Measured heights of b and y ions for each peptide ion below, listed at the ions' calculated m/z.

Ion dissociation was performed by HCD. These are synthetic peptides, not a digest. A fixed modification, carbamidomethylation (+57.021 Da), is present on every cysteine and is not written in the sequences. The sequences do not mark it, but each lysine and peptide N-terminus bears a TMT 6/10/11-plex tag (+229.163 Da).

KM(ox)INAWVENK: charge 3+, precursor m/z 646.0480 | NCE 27
294.218	2	b1++
359.718	4	y4++
367.735	5	b2++
376.276	15	y1
424.277	16	b3++
452.758	3	y5++
481.299	20	b4++
490.319	27	y2
516.817	48	b5++
609.857	93	b6++
619.361	87	y3
659.391	100	b7++
718.430	45	y4
723.913	28	b8++
780.934	8	b9++
904.509	18	y5
975.546	5	y6
1032.628	3	b5

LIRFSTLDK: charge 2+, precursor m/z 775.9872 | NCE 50
343.254	100	b1
376.276	25	y1
456.338	35	b2
491.303	4	y2
604.387	2	y3
612.439	7	b3
705.434	2	y4
792.466	2	y5
939.535	1	y6
947.588	1	b6
1060.672	2	b7
1175.699	5	b8

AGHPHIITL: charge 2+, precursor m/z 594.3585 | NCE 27
233.150	4	y2
346.234	1	y3
358.229	1	b2
365.203	53	b5++
421.745	100	b6++
459.318	1	y4
478.287	99	b7++
495.288	28	b3
528.811	25	b8++
592.340	1	b4
596.377	1	y5
693.429	10	y6
729.399	6	b5
842.483	3	b6

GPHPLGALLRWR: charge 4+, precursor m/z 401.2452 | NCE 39
175.119	17	y1
261.155	8	b3++
287.192	100	b1
315.695	2	y4++
361.198	9	y2
372.237	3	y5++
384.244	30	b2
394.734	6	b6++
407.756	4	y6++
430.253	4	b7++
436.267	55	y7++
492.809	63	y8++
517.299	1	y3
521.303	28	b3
541.335	28	y9++
630.383	1	y4
871.526	3	y7
984.610	1	y8

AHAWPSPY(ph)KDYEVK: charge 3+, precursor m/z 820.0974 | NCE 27
301.207	21	b1
376.276	16	y1
438.266	18	b2
475.344	13	y2
509.303	34	b3
604.387	5	y3
620.371	3	y6++
695.383	54	b4
767.450	30	y4
788.908	7	b9++
790.412	32	y8++
833.928	16	y9++
846.421	63	b10++
879.467	9	b6
882.477	100	y5
927.953	3	b11++
975.494	19	y11++
992.474	9	b12++
1011.013	14	y12++
1042.008	5	b13++
1079.542	7	y13++

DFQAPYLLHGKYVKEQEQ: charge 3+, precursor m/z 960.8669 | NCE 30
147.076	11	y1
345.197	79	b1
492.266	26	b2
620.324	68	b3
657.856	16	b9++
686.367	11	b10++
691.361	100	b4
755.438	11	y8++
783.948	84	y9++
852.478	79	y10++
864.995	37	b11++
890.478	32	y5
909.020	21	y11++
946.527	37	b12++
951.477	47	b6
965.562	11	y12++
989.547	16	y6
996.061	26	b13++
1047.093	5	y13++
1064.561	37	b7
1095.620	79	y14++
1131.138	32	y15++
1152.610	21	y7
1177.646	37	b8
1195.168	11	y16++
1268.702	26	y17++
1314.704	16	b9
1509.868	5	y8
1566.889	21	y9
1703.948	5	y10

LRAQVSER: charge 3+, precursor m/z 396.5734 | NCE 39
175.119	100	y1
250.181	20	b2++
304.162	11	y2
343.254	22	b1
349.729	22	b4++
391.194	72	y3
399.263	9	b5++
423.233	5	y7++
442.779	19	b6++
490.262	43	y4
507.301	32	b7++
570.393	22	b3
618.321	13	y5
689.358	17	y6

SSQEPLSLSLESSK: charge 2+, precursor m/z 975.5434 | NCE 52
317.202	100	b1
376.276	11	y1
404.234	82	b2
463.308	11	y2
532.293	52	b3
550.340	11	y3
661.335	35	b4
679.382	3	y4
758.388	10	b5
792.466	1	y5
871.472	4	b6
879.498	1	y6
958.504	3	b7

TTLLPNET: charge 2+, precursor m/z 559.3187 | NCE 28
120.066	2	y1
249.108	1	y2
331.218	1	b1
363.151	1	y3
432.266	2	b2
460.204	26	y4
545.350	25	b3
573.288	1	y5
658.434	100	b4
869.529	10	b6
998.572	2	b7